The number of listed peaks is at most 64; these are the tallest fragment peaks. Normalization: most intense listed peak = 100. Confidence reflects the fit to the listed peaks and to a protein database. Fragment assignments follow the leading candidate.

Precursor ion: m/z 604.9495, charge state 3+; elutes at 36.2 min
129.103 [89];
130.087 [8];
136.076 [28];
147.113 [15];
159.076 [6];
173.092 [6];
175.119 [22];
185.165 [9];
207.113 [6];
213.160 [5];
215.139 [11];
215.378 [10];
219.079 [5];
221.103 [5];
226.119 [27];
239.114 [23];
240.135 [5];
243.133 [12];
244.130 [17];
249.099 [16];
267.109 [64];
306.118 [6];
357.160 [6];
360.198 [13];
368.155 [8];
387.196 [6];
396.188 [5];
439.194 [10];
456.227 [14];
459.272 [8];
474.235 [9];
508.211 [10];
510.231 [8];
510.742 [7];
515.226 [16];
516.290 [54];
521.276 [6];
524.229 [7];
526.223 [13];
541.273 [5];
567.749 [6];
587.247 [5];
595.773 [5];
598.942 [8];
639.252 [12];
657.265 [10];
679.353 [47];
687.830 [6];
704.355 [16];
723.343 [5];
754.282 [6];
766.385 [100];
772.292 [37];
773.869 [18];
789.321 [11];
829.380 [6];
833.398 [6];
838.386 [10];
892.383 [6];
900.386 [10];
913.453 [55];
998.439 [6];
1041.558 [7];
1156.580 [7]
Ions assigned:
  175.12 y1 +R
  360.20 y3 +AN
  459.27 y4 +V
  516.29 y5 +G
  679.35 y6 +Y
  766.39 y7 +S
  913.45 y8 +F
  1041.56 y9 +K
  521.28 y9++
  1156.58 y10 +D
  687.83 y12++ +SM
  723.34 y13++ +A
  773.87 y14++ +T
  838.39 y15++ +E
  267.11 b2 +HE
  368.16 b3 +T
  439.19 b4 +A
  526.22 b5 +S
  657.27 b6 +M
  772.29 b7 +D
  900.39 b8 +K
  524.23 b9++ +F
  567.75 b10++ +S
  829.38 y15-H2O++
  249.10 b2-H2O
  508.21 b5-H2O
  639.25 b6-H2O
  754.28 b7-H2O
  515.23 b9-H2O++
  239.11 a2
  598.94 precursor-H2O+++
  159.08 internal AS
  173.09 internal TA
  219.08 internal SM
  244.13 internal DK
  136.08 immonium Y
Plausible peptides:
1. HETASMDKFSYGVANR | very high, 99%
Mods: none
Formula: C77H117N23O26S
Explained intensity: 68%
Neutral mass: 1811.827 Da
Stretches of unproven order: A14-N15

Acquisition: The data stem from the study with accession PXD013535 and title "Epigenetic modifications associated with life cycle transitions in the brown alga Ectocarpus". organism=Ectocarpus siliculosus. Sample details: strain: Ec32; material: histones from isolated nuclei; extract: acid-extracted histones, SDS-PAGE gel band, protease digest. Digestion: trypsin. The instrument in this experiment was Q Exactive HF-X; ions were fragmented by HCD.